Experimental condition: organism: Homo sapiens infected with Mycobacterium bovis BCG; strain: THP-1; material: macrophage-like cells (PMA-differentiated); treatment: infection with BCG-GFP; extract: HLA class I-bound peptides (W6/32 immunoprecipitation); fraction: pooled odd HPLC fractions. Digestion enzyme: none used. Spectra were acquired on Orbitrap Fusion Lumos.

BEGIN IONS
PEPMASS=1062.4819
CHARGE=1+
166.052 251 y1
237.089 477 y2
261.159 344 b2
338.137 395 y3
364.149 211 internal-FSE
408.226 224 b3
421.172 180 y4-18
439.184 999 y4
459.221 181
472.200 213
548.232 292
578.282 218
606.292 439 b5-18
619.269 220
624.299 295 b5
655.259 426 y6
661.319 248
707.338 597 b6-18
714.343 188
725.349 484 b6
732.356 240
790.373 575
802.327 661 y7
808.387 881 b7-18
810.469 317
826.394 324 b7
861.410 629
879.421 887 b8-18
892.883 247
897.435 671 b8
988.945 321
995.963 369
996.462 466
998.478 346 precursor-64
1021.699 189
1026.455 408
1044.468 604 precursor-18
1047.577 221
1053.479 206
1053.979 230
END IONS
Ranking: {"FLFSETTAM[Oxidation]": "99%"}
Precursor error: +0.6 ppm
Share of listed intensity explained: 62%
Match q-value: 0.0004